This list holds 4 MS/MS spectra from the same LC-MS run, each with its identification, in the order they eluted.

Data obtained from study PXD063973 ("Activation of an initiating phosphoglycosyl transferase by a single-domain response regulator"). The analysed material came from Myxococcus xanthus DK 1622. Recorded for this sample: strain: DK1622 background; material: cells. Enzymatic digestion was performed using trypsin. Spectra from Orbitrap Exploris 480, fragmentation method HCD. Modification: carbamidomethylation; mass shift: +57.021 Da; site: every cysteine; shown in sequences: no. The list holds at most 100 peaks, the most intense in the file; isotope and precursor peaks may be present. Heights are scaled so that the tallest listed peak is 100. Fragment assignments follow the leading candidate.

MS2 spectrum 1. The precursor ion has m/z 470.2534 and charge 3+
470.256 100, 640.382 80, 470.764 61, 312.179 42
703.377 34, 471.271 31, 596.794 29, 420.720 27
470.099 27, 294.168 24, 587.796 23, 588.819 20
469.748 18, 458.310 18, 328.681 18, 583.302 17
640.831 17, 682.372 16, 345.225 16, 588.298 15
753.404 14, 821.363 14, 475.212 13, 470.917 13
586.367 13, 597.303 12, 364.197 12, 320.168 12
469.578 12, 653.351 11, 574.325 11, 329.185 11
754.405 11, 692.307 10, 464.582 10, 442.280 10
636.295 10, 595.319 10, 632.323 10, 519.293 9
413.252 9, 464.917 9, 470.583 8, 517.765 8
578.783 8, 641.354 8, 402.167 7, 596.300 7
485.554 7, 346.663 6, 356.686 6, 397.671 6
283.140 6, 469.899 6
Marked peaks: 312.179 = y2 +HR | 583.302 = y5 +GVD | 682.372 = y6 +V | 753.404 = y7 +A | 640.831 = y12²⁺ | 519.293 = b5 | 328.681 = b6²⁺ +H | 364.197 = b7²⁺ +A | 632.323 = y12-NH3²⁺ | 320.168 = b6-NH3²⁺ | 464.582 = p-NH3³⁺ | 470.256 = p³⁺ | 329.185 = b6²⁺ 13C | 464.917 = p-NH3³⁺ 13C | 754.405 = y7 13C
First choice: KGYAVHAVGVDHR
How sure: almost certain, 99%
Chemical formula: C62H97N21O17
Share of listed intensity explained: 32%
Looks chimeric with: RHPEDGEQLAVR, 3+, precursor 469.58. Ions: 294.168 = b2 | 345.225 = y3 | 458.310 = y4 | 586.367 = y5 | 821.363 = b7

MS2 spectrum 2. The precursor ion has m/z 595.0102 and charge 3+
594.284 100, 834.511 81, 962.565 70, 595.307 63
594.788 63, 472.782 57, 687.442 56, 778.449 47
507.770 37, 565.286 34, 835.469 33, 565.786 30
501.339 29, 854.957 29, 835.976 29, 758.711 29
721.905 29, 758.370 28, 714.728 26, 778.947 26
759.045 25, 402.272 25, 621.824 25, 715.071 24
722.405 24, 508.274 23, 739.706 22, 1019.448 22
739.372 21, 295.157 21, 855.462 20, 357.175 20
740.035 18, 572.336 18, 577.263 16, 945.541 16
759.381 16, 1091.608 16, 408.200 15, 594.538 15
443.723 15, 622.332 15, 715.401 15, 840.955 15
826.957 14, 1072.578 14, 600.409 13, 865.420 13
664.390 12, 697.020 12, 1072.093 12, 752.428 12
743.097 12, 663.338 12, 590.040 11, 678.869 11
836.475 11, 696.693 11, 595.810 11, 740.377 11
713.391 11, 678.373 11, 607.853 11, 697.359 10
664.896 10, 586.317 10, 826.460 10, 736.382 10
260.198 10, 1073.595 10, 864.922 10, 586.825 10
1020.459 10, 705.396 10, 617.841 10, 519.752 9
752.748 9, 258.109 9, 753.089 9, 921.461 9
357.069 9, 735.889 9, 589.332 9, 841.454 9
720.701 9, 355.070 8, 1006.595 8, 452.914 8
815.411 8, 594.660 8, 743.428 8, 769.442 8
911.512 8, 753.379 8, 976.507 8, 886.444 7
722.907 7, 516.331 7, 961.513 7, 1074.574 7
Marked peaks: 1006.595 = y9 | 572.336 = y10²⁺ +H | 607.853 = y11²⁺ +A | 664.390 = y12²⁺ +L | 721.905 = y13²⁺ +D | 778.449 = y14²⁺ +L | 835.469 = y15²⁺ +N | 663.338 = b12²⁺ | 713.391 = y13-NH3²⁺ | 769.442 = y14-H2O²⁺ | 826.460 = y15-H2O²⁺ | 826.957 = y15-NH3²⁺ | 589.332 = p-NH3³⁺ | 664.896 = y12²⁺ 13C | 722.405 = y13²⁺ 13C | 722.907 = y13²⁺ 13C2 | 778.947 = y14²⁺ 13C | 835.976 = y15²⁺ 13C | 836.475 = y15²⁺ 13C2
First choice: LNLDLAHTFKGDLVVK
How sure: almost certain, 99%
Chemical formula: C82H135N21O23
Share of listed intensity explained: 17%
Looks chimeric with: VEQFSVVAALK, 2+, precursor 595.84. Ions: 260.198 = y2 | 357.175 = b3 | 402.272 = y4 | 501.339 = y5 | 600.409 = y6 | 687.442 = y7 | 834.511 = y8 | 962.565 = y9 | 1091.608 = y10

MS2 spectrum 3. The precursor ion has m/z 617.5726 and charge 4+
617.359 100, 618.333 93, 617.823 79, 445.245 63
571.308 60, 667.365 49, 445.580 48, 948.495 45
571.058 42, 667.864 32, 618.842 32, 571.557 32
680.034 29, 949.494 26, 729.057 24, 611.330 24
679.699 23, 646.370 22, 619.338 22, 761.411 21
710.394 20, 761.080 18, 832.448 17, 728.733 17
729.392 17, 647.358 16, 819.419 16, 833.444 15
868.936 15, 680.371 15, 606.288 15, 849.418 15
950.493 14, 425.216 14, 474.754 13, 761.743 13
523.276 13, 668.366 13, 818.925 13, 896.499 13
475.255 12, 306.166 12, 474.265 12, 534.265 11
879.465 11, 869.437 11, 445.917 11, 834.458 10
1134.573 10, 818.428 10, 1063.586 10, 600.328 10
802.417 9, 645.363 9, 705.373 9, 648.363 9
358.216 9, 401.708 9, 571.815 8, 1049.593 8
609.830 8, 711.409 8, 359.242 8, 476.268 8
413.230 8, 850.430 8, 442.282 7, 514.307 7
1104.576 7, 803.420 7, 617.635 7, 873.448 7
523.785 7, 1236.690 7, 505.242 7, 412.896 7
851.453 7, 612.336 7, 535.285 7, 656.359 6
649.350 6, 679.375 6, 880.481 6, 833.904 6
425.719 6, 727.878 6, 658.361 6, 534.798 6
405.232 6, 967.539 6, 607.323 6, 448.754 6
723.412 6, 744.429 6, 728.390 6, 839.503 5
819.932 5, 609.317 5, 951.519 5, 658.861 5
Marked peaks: 359.242 = y3 +LAR | 474.265 = y4 +D | 611.330 = y5 +H | 306.166 = y5²⁺ | 710.394 = y6 +V | 405.232 = y7²⁺ +V | 896.499 = y8 +S | 448.754 = y8²⁺ | 967.539 = y9 +A | 534.798 = y10²⁺ +T | 1236.690 = y12 +PA | 412.896 = y12³⁺ | 667.365 = y13²⁺ +P | 445.245 = y13³⁺ | 679.699 = y19³⁺ | 728.733 = y20³⁺ +F | 761.080 = y21³⁺ +P | 571.058 = y21⁴⁺ | 1134.573 = b10 | 879.465 = y8-NH3 | 609.830 = y12-H2O²⁺ | 658.361 = y13-H2O²⁺ | 476.268 = internal AFRT | 619.338 = internal PFAFR | 413.230 = y12³⁺ 13C | 445.580 = y13³⁺ 13C | 445.917 = y13³⁺ 13C2 | 571.308 = y21⁴⁺ 13C | 571.557 = y21⁴⁺ 13C2 | 612.336 = y5 13C | 658.861 = y13-H2O²⁺ 13C | 667.864 = y13²⁺ 13C | 668.366 = y13²⁺ 13C2 | 680.034 = y19³⁺ 13C | 680.371 = y19³⁺ 13C2 | 761.411 = y21³⁺ 13C | 761.743 = y21³⁺ 13C2
First choice: ADPFAFRTEVPPATASVVHDLAR
How sure: almost certain, 99%
Chemical formula: C111H171N31O33
Share of listed intensity explained: 43%

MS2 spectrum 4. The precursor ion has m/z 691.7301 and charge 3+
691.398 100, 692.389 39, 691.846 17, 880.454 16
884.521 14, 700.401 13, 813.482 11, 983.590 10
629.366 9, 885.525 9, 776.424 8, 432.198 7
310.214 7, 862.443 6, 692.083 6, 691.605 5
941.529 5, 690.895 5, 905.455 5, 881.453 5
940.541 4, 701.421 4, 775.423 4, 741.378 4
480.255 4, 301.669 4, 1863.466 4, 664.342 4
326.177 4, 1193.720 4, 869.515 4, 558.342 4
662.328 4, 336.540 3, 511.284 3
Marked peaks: 629.366 = y7 | 700.401 = y8 +A | 813.482 = y9 +I | 884.521 = y10 +A | 983.590 = y11 +V | 1193.720 = y13 +PL | 880.454 = b8 | 301.669 = b6-H2O²⁺ | 862.443 = b8-H2O | 480.255 = b9-H2O²⁺ | 310.214 = internal PLV | 881.453 = b8 13C | 885.525 = y10 13C
First choice: EAKPPPPYPLVAIAASLGGPK
How sure: highly likely, 90%
Chemical formula: C98H157N23O26
Share of listed intensity explained: 31%